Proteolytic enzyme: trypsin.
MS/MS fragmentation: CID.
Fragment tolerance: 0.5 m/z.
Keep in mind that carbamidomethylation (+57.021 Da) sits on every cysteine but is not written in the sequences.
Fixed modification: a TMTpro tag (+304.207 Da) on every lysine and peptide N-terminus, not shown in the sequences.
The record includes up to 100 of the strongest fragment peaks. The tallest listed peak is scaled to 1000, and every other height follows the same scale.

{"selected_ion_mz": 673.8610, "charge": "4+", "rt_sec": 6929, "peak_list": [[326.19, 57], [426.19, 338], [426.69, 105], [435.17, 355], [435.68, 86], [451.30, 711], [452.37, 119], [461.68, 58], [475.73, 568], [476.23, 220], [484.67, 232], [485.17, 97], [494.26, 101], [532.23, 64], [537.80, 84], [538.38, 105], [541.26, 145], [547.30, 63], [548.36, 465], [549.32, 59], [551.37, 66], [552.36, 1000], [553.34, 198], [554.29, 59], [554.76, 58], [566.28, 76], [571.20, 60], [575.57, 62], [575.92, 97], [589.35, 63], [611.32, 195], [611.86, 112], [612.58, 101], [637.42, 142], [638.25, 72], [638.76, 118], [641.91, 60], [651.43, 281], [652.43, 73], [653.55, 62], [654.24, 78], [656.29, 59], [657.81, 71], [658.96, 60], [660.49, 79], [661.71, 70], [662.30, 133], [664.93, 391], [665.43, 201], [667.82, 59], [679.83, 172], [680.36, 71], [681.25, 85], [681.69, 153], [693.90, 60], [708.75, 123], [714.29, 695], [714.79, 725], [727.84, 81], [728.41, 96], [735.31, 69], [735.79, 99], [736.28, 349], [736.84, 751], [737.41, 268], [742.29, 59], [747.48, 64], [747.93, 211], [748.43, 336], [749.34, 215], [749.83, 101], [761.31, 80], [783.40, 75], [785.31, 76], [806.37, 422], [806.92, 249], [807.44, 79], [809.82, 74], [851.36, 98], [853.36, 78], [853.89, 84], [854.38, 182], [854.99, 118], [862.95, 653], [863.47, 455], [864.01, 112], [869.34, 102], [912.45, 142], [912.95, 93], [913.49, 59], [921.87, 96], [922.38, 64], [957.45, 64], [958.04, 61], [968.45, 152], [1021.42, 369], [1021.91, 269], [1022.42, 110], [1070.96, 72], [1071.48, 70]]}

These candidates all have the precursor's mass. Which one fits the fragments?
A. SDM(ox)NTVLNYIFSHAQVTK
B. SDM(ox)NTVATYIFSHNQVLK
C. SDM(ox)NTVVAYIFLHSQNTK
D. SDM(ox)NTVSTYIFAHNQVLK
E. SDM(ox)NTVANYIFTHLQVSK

SDM(ox)NTVLNYIFSHAQVTK, labeled A. Number of matched b and y ions: 23 for A, 12 for B, 13 for C, 9 for D and 12 for E.

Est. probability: 99%
Assignments: 552.36: y2, 736.84: b10^2+, 451.30: y1, 862.95: y12^2+, 806.37: y11^2+, 1021.42: b15^2+, 651.43: y3, 553.34: y2 13C, 679.83: b9^2+, 968.45: b6, 912.45: y13^2+, 452.37: y1 13C, 869.34: b5, 851.36: b5-H2O, 575.92: y12^3+, 921.87: b13^2+, 654.24: b3, 652.43: y3 13C, 957.45: b14^2+